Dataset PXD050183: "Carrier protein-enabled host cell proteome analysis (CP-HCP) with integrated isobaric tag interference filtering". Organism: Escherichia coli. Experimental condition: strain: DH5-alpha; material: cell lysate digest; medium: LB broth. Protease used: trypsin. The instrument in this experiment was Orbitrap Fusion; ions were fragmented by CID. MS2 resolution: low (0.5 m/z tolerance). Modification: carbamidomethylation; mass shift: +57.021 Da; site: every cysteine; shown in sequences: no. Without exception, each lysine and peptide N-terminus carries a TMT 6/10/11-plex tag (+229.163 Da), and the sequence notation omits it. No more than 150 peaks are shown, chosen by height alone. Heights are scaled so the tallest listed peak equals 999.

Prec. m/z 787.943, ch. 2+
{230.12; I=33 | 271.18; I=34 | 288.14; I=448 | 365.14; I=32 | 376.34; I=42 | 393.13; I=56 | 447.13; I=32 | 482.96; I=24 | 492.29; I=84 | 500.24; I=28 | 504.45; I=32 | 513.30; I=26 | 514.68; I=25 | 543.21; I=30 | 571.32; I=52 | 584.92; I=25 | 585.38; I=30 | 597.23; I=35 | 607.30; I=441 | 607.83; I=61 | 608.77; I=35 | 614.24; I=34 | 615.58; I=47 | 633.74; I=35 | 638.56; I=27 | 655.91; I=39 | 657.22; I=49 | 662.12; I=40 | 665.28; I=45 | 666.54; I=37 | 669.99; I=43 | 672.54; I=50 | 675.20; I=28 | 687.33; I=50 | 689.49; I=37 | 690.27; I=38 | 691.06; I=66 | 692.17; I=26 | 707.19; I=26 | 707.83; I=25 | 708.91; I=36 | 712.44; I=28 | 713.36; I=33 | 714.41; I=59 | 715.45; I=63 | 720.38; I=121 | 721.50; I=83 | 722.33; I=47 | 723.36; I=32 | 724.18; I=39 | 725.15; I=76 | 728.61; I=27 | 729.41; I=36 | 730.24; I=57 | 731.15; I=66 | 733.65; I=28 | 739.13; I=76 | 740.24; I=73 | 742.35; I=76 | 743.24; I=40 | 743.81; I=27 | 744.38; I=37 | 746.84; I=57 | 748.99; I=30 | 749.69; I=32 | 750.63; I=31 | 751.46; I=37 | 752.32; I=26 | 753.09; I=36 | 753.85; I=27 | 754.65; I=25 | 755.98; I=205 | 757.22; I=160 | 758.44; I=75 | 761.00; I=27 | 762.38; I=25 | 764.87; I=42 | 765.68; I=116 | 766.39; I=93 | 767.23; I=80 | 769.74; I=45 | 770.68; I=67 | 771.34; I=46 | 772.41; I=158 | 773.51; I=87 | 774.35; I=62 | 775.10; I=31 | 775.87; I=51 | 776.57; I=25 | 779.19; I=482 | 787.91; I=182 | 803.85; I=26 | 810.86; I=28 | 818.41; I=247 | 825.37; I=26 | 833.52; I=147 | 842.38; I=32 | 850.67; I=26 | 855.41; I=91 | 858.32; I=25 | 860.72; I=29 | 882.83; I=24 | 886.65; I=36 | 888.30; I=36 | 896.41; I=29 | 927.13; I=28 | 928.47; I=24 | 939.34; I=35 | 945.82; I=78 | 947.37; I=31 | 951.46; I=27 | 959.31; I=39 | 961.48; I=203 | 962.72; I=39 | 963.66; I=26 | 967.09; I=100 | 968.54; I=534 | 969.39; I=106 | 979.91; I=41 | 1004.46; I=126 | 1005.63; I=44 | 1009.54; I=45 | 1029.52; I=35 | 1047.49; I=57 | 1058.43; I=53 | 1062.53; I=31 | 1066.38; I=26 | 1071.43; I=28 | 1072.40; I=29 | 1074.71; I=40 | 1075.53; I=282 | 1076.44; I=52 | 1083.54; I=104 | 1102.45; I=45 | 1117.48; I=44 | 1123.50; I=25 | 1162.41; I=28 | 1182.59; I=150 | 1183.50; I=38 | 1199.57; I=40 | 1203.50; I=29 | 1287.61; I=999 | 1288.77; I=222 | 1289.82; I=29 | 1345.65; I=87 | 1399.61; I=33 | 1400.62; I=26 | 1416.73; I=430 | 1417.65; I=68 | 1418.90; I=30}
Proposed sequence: YVDILQNPDIR (0.99)
Modified residues: only the fixed ones
Intensity explained: 43%
Bonds covered: 8 of 10
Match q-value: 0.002
Source protein: Glutaredoxin 4 (grxD, P0AC71)
Protein's organism: Escherichia coli
Specificity: one end was not made by the enzyme
Stretches of unproven order: P8-D9, I10-R11
Annotated peaks: b9+ = 1287.61 | y8+ = 968.54 | p-H2O++ = 779.19 | y2+ = 288.14 | b3+ = 607.30 | b7+ = 1075.53 | b9+ isotope = 1288.77 | b6+ = 961.48 | y10+ = 1182.59 | b5+ = 833.52 | b4+ = 720.38 | y8+ isotope = 969.39 | y9+ = 1083.54 | y7+ = 855.41 | b2+ = 492.29 | y6+ = 742.35 | b1+ = 393.13 | b7+ isotope = 1076.44 | y6+ isotope = 743.24 | y10+ isotope = 1183.50 | y5-NH3+ = 597.23 | y5+ = 614.24 | a1+ = 365.14 | y4+ = 500.24 | y8-NH3+ = 951.46